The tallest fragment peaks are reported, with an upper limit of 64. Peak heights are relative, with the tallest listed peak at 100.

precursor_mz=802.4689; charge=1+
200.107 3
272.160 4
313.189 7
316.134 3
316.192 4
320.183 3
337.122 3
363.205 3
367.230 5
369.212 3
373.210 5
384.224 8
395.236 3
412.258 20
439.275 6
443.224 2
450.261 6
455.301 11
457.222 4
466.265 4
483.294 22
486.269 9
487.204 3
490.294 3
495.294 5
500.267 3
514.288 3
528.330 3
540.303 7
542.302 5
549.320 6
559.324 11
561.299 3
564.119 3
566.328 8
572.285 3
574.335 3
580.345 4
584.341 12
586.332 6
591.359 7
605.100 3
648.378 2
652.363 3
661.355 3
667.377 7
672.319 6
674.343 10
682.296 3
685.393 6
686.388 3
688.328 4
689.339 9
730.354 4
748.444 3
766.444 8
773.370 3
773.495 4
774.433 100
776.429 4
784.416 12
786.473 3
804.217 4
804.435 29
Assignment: AQIVATTV (confidence 0.85) or IAQVATIS (confidence 0.10)
The evidence is split between these peptides.
Modified residues: none
Molecular formula: C35H63N9O12
Precursor mass error: +2.5 ppm
Explained intensity: 26%
Cleavages seen: 6 of 7
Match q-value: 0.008
Source protein: Transient receptor potential cation channel subfamily V member 6 (TRPV6, Q9H1D0)
Location: 635-642
Order taken from the database: A1-Q2
Peak annotations (best match): b2 200.107, int(VAT) 272.160, b3 313.189, y3 320.183, y4-H2O 373.210, b4-NH3 395.236, b4 412.258, a5 455.301, b5-NH3 466.265, b5 483.294, y5 490.294, b6-H2O 566.328, b6 584.341, b7-H2O 667.377, b7 685.393, b7 iso1 686.388

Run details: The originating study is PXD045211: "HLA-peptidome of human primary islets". Species of origin: Homo sapiens. These are peptides measured without any protease digest. The peptides were measured on timsTOF SCP.